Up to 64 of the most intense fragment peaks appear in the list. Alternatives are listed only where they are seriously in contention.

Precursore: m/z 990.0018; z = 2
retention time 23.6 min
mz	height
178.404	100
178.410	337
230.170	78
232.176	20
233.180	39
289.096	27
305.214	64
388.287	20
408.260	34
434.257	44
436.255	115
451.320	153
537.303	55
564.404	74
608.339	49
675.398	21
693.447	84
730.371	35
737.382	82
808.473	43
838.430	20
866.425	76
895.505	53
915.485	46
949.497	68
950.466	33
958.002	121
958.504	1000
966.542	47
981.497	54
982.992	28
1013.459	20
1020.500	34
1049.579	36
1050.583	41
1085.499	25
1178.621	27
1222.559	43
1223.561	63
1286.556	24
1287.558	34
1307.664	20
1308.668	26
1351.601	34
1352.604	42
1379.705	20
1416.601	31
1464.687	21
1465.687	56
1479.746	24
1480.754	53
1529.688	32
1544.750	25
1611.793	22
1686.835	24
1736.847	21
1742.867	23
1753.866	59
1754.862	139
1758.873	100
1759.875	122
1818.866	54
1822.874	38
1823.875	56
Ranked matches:
1. [+304.2071]-MTAEEM[+15.9949]ASDELK[+304.2071] - secure, 99%
Calculated mass: 1977.9884 Da; From protein: Transcription elongation factor A protein 1 (TCEA1, P23193); Position in protein: 223-234; Taxon: Homo sapiens; Neutral mass: 1977.989 Da
Fragment assignments: 451.320: y1 | 958.002: parent-CH4SO++ | 436.255: b1 | 693.447: y3 | 737.382: b4 | 866.425: b5 | 564.404: y2 | 305.214: tag ion | 1223.561: b9-CH4SO M+1 | 537.303: b2 | 981.497: parent-NH3++ | 895.505: y5 | 608.339: b3 | 966.542: y6 | 808.473: y4 | 1222.559: b9-CH4SO | 1352.604: b10-CH4SO M+1 | 1050.583: y7-CH4SO M+1 | 1049.579: y7-CH4SO | 1351.601: b10-CH4SO | 408.260: a1 | 1287.558: b9 M+1 | 1020.500: b7-CH4SO | 1178.621: y8-CH4SO | 1308.668: y9-CH4SO M+1 | 1286.556: b9 | 1479.746: y11-CH4SO | 1464.687: b11-CH4SO | 838.430: a5 | 1307.664: y9-CH4SO | 1013.459: b6

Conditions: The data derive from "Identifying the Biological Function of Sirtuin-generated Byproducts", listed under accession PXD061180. Sample from Homo sapiens. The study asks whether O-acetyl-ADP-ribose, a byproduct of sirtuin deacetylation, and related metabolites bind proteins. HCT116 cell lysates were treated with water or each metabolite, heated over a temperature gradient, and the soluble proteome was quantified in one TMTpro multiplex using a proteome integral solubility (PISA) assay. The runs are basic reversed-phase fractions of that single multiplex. Experimental condition: strain: HCT116; material: cell lysate; extract: soluble fraction after 48-58 °C heat gradient; multiplexed treatments: water control, O-acetyl-ADP-ribose, ADP-ribose, nicotinamide, NAD, AMP (1 mM each). Digestion was done with trypsin. Fragmentation by HCD; spectra measured on Orbitrap Fusion Lumos.